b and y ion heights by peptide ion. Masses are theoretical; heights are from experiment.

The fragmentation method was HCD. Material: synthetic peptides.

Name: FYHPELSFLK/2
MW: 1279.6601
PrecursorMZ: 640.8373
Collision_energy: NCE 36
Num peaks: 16
147.113 380 y1
260.197 190 y2
311.139 20 b2
407.265 130 y3
417.242 90 y7(2+)
448.198 839 b3
485.771 190 y8(2+)
494.297 180 y4
607.381 210 y5
674.293 60 b5
736.424 110 y6
787.377 80 b6
833.477 999 y7
874.409 110 b7
970.536 70 y8
1021.478 60 b8

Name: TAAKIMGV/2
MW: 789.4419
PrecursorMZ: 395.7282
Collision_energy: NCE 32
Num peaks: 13
118.086 470 y1
173.092 989 b2
175.108 539 y2
244.129 100 b3
306.148 310 y3
372.224 120 b4
419.232 150 y4
485.308 220 b5
547.327 440 y5
616.349 60 b6
618.364 999 y6
673.370 150 b7
689.401 330 y7

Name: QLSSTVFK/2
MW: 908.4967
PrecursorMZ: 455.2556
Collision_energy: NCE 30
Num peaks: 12
147.113 380 y1
242.150 60 b2
294.181 609 y2
329.182 30 b3
334.684 30 y6(2+)
393.250 140 y3
494.297 220 y4
581.329 350 y5
616.330 30 b6
668.361 999 y6
763.398 30 b7
781.445 100 y7

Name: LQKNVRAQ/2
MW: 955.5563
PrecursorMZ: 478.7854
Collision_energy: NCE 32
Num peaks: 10
147.076 110 y1
218.114 30 y2
242.150 170 b2
358.214 170 y6(2+)
374.215 90 y3
422.243 80 y7(2+)
473.283 150 y4
587.326 629 y5
715.421 999 y6
843.480 70 y7

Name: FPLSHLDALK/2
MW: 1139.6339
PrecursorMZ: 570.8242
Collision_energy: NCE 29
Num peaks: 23
147.113 130 y1
245.128 160 b2
260.197 30 y2
331.234 90 y3
348.706 20 y6(2+)
358.213 50 b3
392.222 40 y7(2+)
405.711 20 b7(2+)
441.229 20 b8(2+)
445.245 30 b4
446.261 50 y4
448.764 90 y8(2+)
497.290 999 y9(2+)
559.345 70 y5
582.303 20 b5
695.388 10 b6
696.404 120 y6
783.436 330 y7
810.414 70 b7
881.452 70 b8
896.520 320 y8
993.573 110 y9
994.536 90 b9